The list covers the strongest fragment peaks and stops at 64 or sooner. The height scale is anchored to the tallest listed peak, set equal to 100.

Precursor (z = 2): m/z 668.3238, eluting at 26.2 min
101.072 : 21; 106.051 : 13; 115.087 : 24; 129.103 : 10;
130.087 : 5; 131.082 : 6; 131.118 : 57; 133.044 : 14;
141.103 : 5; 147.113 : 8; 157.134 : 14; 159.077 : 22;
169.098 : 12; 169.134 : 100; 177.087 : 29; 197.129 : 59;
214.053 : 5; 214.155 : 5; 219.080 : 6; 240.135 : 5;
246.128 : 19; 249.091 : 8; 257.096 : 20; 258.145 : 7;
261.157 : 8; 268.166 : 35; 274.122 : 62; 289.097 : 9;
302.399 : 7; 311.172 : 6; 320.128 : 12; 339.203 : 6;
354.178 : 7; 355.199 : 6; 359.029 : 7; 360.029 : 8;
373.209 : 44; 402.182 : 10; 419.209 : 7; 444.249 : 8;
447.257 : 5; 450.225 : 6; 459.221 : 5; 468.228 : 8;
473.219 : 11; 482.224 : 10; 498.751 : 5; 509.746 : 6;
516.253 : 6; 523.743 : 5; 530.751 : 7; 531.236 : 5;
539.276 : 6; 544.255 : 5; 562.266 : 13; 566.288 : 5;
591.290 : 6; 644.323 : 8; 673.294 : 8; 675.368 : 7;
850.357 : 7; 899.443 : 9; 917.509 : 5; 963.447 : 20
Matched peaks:
| m/z | ion |
|---|---|
| 101.072 | immonium Q |
| 106.051 | y1 |
| 133.044 | immonium C(cam) |
| 159.077 | y2-H2O |
| 177.087 | y2 |
| 246.128 | a2 |
| 258.145 | y3-H2O |
| 268.166 | APV internal |
| 274.122 | b2 |
| 320.128 | TM(ox)A internal |
| 339.203 | APVA internal |
| 355.199 | y4-H2O |
| 373.209 | y4 |
| 402.182 | b3 |
| 444.249 | y5 |
| 459.221 | y8-NH3²⁺ |
| 473.219 | b7-H2O²⁺ |
| 482.224 | b7²⁺ |
| 530.751 | b8²⁺ |
| 531.236 | C(cam)QK(gg) internal |
| 562.266 | K(gg)TM(ox)A internal |
| 591.290 | y6 |
| 644.323 | b4 |
| 899.443 | b7-CH4SO |
| 963.447 | b7 |
Plausible peptides: {"LC(cam)QK(gg)TM(ox)APVAS": "99%"}
PTMs: carbamidomethylation on C2, a diglycine remnant of ubiquitin on K4 and oxidation on M6; Chemical formula: C54H94N16O19S2; Calculated monoisotopic mass: 1334.6323 Da; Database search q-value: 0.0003; Taxon: Homo sapiens; Order taken from the database: L1-C2

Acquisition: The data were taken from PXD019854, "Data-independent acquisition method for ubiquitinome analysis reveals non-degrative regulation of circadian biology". The sample is from Homo sapiens. Sample conditions: strain: U2OS; material: cells; treatment: MG132 (proteasome inhibitor); dose: 10 µM; time: 4 h; medium: DMEM with 10% fetal bovine serum; extract: diGly (K-ε-GG) antibody enrichment; fraction: pool P2. Proteins were proteolysed with trypsin. The instrument was Q Exactive, and the fragmentation method was HCD.